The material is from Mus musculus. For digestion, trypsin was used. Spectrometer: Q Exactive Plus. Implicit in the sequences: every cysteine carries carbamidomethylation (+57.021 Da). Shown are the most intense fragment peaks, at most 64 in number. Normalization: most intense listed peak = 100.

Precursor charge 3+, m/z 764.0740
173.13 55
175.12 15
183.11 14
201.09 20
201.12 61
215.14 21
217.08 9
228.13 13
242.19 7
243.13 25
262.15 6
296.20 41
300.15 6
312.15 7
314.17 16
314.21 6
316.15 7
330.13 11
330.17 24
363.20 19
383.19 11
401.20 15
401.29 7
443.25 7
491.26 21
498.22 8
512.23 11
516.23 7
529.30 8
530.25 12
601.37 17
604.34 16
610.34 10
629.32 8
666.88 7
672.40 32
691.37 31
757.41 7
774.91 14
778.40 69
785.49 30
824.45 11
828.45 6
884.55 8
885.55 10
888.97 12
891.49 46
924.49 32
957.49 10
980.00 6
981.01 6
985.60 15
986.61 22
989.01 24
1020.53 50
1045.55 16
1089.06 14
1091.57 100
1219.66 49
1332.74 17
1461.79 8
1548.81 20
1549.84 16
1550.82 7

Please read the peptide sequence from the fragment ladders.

Since the precursor at m/z 764.0740 has charge 3+, its neutral mass is 2289.200 Da.

y ladder, starting at 19.018 for water plus a proton, read from the C-terminus:
y1 175.12: +156.10 = R
y2 262.15: +87.03 = S
y3 363.20: +101.05 = T
y4 491.26: +128.06 = Q
y5 604.34: +113.08 = L/I
y6 691.37: +87.03 = S
y7 778.40: +87.03 = S
y8 891.49: +113.09 = L/I
y9 1020.53: +129.04 = E
y10 1091.57: +71.04 = A
y11 1219.66: +128.09 = K
y12 1332.74: +113.08 = L/I
y13 1461.79: +129.05 = E
y14 1548.81: +87.02 = S
Delta (MH+ - last y): 741.40 = unidentified residues

In the b series, reading runs from the N-terminus and begins at a proton (1.007):
b2 201.12: +200.11 = possibly L/I + S, or T + V (order not shown)
b3 314.21: +113.09 = L/I
b4 443.25: +129.04 = E

Joining the ladders at b 443.25 and y 1548.81: 299.15 = possibly L/I + W (order not shown)

Combined: [200.11 Da]LE[299.15 Da]SELKAELSSLQTSR. These steps give only the mass of each gap. I and L are not distinguished.

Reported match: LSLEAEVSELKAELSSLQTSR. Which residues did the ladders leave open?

- LS: calculated 200.116, observed 200.11
- AEV: calculated 299.148, observed 299.15
Calculated mass 2289.206 Da; observed 2289.200 Da.

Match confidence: high, 99%
Matched peaks: 175.12 y(1), 262.15 y(2), 363.20 y(3), 491.26 y(4), 604.34 y(5), 691.37 y(6), 778.40 y(7), 891.49 y(8), 1020.53 y(9), 1091.57 y(10), 1219.66 y(11), 610.34 y(11)++, 1332.74 y(12), 666.88 y(12)++, 1461.79 y(13), 1548.81 y(14), 774.91 y(14)++, 824.45 y(15)++, 888.97 y(16)++, 924.49 y(17)++, 989.01 y(18)++, 1045.55 y(19)++, 1089.06 y(20)++, 201.12 b(2), 314.21 b(3), 443.25 b(4), 980.00 y(18)-H2O++, 183.11 b(2)-H2O, 296.20 b(3)-H2O, 173.13 a(2), 201.09 int. EA, 215.14 int. LE-CO, 217.08 int. SE, 242.19 int. LK, 243.13 int. LE, 300.15 int. AEV, 312.15 int. SLE-H2O, 314.17 int. LEA, 316.15 int. EVS, 330.13 int. EAE, 330.17 int. SLE, 401.20 int. SLEA
Probably co-isolated: VQDDEVGDGTTSVTVLAAELLR, charge 3, m/z 763.39; its peaks: 228.13 b(2), 401.29 y(3), 672.40 y(6), 785.49 y(7), 884.55 y(8), 985.60 y(9)